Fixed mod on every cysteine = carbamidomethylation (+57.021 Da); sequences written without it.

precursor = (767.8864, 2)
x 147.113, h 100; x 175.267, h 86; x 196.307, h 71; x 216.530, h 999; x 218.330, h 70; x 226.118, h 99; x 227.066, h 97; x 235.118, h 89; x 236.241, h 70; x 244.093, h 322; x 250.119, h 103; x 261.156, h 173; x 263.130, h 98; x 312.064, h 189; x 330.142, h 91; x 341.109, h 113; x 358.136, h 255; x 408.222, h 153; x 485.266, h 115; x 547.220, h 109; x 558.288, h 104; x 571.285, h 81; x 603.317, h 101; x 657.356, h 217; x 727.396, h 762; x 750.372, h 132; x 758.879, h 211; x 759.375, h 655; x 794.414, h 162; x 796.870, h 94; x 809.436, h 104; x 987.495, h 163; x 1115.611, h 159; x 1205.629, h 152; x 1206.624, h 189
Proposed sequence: QSNPHISTVYFNK
Confidence in the match: strong
Modifications: none
Formula: C69H103N19O21
Share of listed intensity explained: 30%
Bonds covered: 5 of 12
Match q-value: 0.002
Protein match: Sidoreflexin (sfxn3, A1L257)
Organism: Danio rerio
Neutral mass: 1533.758 Da
Residues whose order the peaks leave open: Q1-N3, P4-V9
Peak assignments: 147.113: y1 +K | 261.156: y2 +N | 408.222: y3 +F | 571.285: y4 +Y | 1205.629: y10 | 603.317: y10²⁺ | 330.142: b3 +QSN | 547.220: b5-NH3 | 758.879: prec-H2O²⁺ | 759.375: prec-NH3²⁺ | 1206.624: y10 13C

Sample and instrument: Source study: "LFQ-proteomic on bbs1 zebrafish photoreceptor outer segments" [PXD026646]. The sample was taken from Danio rerio. Sample details: material: photoreceptor outer segments (retina); genotype: bbs1 knockout; time: adult, 5 months; extract: sucrose gradient enriched outer segments. The protease here was trypsin. Instrument and fragmentation method: Q Exactive HF, HCD.